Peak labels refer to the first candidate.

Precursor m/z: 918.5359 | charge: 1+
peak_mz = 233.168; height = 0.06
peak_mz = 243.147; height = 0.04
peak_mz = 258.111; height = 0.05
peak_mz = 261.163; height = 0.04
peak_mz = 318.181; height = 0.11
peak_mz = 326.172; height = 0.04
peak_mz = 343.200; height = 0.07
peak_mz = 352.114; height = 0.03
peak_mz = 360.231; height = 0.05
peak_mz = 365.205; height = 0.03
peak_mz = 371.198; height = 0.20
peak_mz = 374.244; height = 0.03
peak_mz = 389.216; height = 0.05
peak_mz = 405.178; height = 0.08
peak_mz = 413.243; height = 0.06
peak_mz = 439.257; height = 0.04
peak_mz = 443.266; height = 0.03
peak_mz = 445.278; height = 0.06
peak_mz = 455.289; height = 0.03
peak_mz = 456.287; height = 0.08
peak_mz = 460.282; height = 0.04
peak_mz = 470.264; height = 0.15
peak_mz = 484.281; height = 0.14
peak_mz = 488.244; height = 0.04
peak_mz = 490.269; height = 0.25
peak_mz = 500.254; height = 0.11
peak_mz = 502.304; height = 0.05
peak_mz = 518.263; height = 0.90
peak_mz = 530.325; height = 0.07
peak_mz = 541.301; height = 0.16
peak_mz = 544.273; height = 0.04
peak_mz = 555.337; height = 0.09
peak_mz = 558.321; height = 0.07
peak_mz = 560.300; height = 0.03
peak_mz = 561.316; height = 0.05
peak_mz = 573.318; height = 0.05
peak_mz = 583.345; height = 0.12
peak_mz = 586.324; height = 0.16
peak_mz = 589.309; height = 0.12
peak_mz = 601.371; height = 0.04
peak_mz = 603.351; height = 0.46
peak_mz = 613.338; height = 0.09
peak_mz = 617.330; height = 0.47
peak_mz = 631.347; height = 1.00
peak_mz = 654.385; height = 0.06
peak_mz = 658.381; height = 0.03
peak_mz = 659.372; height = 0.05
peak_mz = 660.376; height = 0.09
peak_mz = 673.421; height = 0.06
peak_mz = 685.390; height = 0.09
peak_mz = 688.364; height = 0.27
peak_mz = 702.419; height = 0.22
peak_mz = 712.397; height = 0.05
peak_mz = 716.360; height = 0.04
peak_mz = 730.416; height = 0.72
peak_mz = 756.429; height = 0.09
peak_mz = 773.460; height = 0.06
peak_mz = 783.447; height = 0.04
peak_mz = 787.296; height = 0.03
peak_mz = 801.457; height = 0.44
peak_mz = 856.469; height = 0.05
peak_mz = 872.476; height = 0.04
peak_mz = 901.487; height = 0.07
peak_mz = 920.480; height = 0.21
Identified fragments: y5 = 530.325, y6 = 601.371, y7 = 658.381, b2 = 261.163, b3 = 318.181, b4 = 389.216, b5 = 518.263, b6 = 631.347, b7 = 730.416, b8 = 801.457, y6-H2O = 583.345, b5-H2O = 500.254, b6-H2O = 613.338, b7-H2O = 712.397, b8-H2O = 783.447, a2 = 233.168, a5 = 490.269, a6 = 603.351, a7 = 702.419, a8 = 773.460, precursor-NH3 = 901.487, int GAE = 258.111, int IGAE = 371.198, int AEIV = 413.243
Putative peptide: FIGAEIVAV [confident, 99%]
Molecular formula: C44H71N9O12
Calculated mass: 917.5222 Da
Share of listed intensity explained: 61%
Cleavages seen: 7 of 8
Protein: Dual oxidase maturation factor 2 (DUOXA2, Q1HG44)
Precursor neutral mass: 917.529 Da
Order not fixed by the main ion series: F1-I2

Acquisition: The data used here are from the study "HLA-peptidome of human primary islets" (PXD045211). The sample under study is from Homo sapiens. Conditions of this sample: material: pancreatic islets; clinical group: non-diabetic donor; treatment: none (untreated); extract: HLA class I-bound peptides (W6/32 immunoprecipitation). Was there a digestion step? No, the peptides were measured without protease treatment. Acquisition was done on timsTOF SCP.